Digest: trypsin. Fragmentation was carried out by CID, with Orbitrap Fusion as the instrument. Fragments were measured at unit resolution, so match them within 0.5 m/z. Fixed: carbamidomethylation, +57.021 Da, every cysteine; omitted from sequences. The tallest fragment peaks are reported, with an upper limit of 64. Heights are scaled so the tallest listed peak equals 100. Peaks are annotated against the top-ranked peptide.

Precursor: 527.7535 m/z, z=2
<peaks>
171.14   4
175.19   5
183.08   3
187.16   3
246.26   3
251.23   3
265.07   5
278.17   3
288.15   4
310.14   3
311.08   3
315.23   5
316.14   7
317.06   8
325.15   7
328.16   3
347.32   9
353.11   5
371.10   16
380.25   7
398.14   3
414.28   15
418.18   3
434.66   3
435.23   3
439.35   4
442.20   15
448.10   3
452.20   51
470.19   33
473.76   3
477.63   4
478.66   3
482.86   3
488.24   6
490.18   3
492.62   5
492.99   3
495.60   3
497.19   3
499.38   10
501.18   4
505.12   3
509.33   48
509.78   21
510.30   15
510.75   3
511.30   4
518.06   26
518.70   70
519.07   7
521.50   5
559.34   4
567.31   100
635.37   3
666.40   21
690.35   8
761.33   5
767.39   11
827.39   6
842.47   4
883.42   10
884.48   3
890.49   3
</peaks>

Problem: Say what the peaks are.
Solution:
- 347.32: y3 +AEK
- 510.30: y4 +Y
- 567.31: y5 +G
- 666.40: y6 +V
- 767.39: y7 +T
- 288.15: b3 +ESA
- 488.24: b5 +TV
- 371.10: b4-18
- 470.19: b5-18
- 690.35: b7-18
- 761.33: b8-18
- 890.49: b9-18
- 518.70: p-18(2+)

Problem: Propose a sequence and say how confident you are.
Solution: ESATVGYAEK - 0.99

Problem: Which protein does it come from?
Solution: SRP54-type proteins GTP-binding domain-containing protein (AB1Y20_015725, A0AB34K194), residues 154 to 163.

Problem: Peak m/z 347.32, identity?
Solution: You are looking at y3 at m/z 347.32, which corresponds to the last 3 residues (AEK), charge 1+.

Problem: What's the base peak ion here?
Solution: m/z 567.31, ion y5, the last 5 residues (GYAEK), charge 1+.